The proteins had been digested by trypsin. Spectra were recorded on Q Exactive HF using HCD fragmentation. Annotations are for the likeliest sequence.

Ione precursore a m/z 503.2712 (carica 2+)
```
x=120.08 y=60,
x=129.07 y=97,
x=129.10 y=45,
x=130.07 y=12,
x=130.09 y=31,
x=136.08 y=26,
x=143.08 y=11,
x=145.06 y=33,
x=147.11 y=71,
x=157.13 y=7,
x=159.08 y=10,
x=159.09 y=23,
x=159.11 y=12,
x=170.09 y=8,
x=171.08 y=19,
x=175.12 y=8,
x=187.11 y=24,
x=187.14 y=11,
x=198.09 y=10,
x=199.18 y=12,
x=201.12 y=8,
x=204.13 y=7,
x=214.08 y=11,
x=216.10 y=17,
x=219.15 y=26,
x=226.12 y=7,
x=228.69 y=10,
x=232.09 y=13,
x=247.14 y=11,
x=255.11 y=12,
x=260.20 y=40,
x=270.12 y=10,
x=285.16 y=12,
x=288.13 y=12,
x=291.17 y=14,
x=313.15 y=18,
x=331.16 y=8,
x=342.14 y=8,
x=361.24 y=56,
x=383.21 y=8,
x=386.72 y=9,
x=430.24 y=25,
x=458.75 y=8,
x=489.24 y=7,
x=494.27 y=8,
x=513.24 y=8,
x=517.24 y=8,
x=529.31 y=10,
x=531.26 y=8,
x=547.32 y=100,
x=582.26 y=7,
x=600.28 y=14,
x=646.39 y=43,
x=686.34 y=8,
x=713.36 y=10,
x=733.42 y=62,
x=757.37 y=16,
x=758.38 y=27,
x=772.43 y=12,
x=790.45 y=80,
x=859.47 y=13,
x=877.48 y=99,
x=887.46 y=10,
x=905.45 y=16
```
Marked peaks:
147.11: y1
260.20: y2
361.24: y3
547.32: y4
646.39: y5
733.42: y6
790.45: y7
877.48: y8
129.07: b2
216.10: b3
129.10: y1-H2O
130.09: y1-NH3
529.31: y4-H2O
772.43: y7-H2O
386.72: y7-H2O²⁺
859.47: y8-H2O
430.24: y8-H2O²⁺
198.09: b3-H2O
255.11: b4-H2O
342.14: b5-H2O
494.27: parent-H2O²⁺
145.06: int. SG
159.08: int. AS
159.11: int. SV-CO
187.11: int. SV
214.08: int. SGS-H2O
232.09: int. SGS
270.12: int. WT-H2O
288.13: int. WT
331.16: int. SGSV
159.09: W immonium
Proposed sequence: GASGSVWTLK
ID confidence: 99%
Monoisotopic mass: 1004.5291 Da | Explained intensity: 69% | Bonds covered: 8 of 9